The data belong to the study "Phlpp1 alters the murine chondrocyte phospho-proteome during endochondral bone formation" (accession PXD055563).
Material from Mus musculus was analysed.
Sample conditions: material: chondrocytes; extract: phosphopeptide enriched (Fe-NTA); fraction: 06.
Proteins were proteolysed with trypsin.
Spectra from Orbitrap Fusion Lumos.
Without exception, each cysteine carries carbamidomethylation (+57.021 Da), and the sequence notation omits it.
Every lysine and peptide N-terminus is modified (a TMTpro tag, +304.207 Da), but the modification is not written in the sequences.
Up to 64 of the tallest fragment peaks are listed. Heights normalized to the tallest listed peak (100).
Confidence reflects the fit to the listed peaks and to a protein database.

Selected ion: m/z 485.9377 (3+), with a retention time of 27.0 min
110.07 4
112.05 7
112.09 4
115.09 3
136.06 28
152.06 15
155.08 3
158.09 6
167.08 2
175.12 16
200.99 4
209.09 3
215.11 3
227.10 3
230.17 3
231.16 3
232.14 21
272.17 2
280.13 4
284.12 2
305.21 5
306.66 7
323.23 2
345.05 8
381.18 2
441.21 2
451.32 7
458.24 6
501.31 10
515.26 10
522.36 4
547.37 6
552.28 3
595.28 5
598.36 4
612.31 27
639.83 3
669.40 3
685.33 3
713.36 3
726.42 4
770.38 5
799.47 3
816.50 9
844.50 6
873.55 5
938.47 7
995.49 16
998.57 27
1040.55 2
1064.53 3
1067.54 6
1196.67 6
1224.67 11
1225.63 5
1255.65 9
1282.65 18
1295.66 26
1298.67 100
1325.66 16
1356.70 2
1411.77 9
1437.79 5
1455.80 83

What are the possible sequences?
  RGPAGTPGPEGR (confidence 0.99)

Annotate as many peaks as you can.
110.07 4 unassigned
112.05 7 unassigned
112.09 4 imm. R-NH3
115.09 3 unassigned
136.06 28 unassigned
152.06 15 unassigned
155.08 3 unassigned
158.09 6 y1-NH3
167.08 2 unassigned
175.12 16 y1
200.99 4 unassigned
209.09 3 unassigned
215.11 3 y2-NH3
227.10 3 unassigned
230.17 3 unassigned
231.16 3 b1 2+
232.14 21 y2
272.17 2 unassigned
280.13 4 unassigned
284.12 2 int. GPE
305.21 5 whole tag
306.66 7 y6 2+
323.23 2 unassigned
345.05 8 unassigned
381.18 2 int. PGPE
441.21 2 y4-NH3
451.32 7 unassigned
458.24 6 y4
501.31 10 b2-NH3
515.26 10 y5
522.36 4 unassigned
547.37 6 unassigned
552.28 3 unassigned
595.28 5 y6-NH3
598.36 4 b3-NH3
612.31 27 y6
639.83 3 unassigned
669.40 3 b4-NH3
685.33 3 unassigned
713.36 3 y7
726.42 4 b5-NH3
770.38 5 y8
799.47 3 unassigned
816.50 9 a6
844.50 6 b6
873.55 5 unassigned
938.47 7 y10
995.49 16 y11
998.57 27 b8
1040.55 2 unassigned
1064.53 3 unassigned
1067.54 6 unassigned
1196.67 6 a10
1224.67 11 b10
1225.63 5 unassigned
1255.65 9 unassigned
1282.65 18 unassigned
1295.66 26 unassigned
1298.67 100 unassigned
1325.66 16 unassigned
1356.70 2 unassigned
1411.77 9 unassigned
1437.79 5 unassigned
1455.80 83 prec

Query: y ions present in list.
y1, y2, y4, y5, y6, y7, y8, y10 and y11.